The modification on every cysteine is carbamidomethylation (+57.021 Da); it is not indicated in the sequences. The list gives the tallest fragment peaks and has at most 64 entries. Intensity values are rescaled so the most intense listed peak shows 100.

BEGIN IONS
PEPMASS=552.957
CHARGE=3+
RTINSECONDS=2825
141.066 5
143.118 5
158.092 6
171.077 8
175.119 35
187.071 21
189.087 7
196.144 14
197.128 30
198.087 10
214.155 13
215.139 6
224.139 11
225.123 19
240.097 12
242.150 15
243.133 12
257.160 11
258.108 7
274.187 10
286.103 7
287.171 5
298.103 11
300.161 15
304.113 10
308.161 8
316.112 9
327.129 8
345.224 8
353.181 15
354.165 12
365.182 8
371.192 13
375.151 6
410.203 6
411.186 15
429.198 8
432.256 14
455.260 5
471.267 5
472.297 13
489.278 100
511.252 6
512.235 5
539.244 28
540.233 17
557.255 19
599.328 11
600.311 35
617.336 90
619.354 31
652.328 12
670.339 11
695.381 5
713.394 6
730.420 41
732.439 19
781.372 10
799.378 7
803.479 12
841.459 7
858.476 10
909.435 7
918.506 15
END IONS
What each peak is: y5 at 489.28 | y6 at 617.34 | y7 at 730.42 | y1 at 175.12 | y6-NH3 at 600.31 | b5-H2O at 539.24 | internal EG at 187.07 | b2-NH3 at 225.12 | b5 at 557.26 | b5-NH3 at 540.23 | b4-NH3 at 411.19 | b2 at 242.15 | b3-H2O at 353.18 | y4 at 432.26 | b3 at 371.19 | a2 at 214.16 | internal EQ-H2O at 240.10 | b3-NH3 at 354.17 | internal LE at 243.13 | b6-H2O at 652.33 | y2-NH3 at 257.16 | y6-H2O at 599.33 | b2-H2O at 224.14 | b6 at 670.34 | internal EGE-H2O at 298.10 | y8 at 858.48 | y2 at 274.19 | b7-H2O at 781.37 | internal EGE at 316.11 | y3 at 345.22 | internal LEGE at 429.20 | b7 at 799.38 | y8-NH3 at 841.46 | b8-H2O at 909.44 | internal EQ at 258.11 | internal LE-CO at 215.14 | b4-H2O at 410.20 | y7-NH3 at 713.39 | y1-NH3 at 158.09 | y5-H2O at 471.27
Best match: QLEGELEQLQGSAVR, probability 99%
Bonds covered: 12 of 14
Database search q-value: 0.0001
From protein: Septin spn4 (MMYC01_207861, A0A175VQ88)
Location: 366-380
Measured neutral mass: 1655.849 Da
Order not fixed by the main ion series: Q1-L2, G4-E5

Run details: The specimen is from Madurella mycetomatis. Mycelia grown 7 days in iron-deplete medium, ground in liquid nitrogen, SDS lysis, FASP tryptic digest; 250 ng peptides on Dionex RSLCnano with Q Exactive, 2 h 13 min gradient, Top15 DDA; Proteome Discoverer search. Sample conditions: strain: MM55; material: mycelia; treatment: iron limitation; time: 7 days; medium: iron-deplete yeast nitrogen base with glucose and glutamine, pH 6.5; extract: SDS lysate, FASP tryptic digest. Proteins were subjected to digestion with trypsin. MS/MS on Q Exactive, fragmentation by HCD.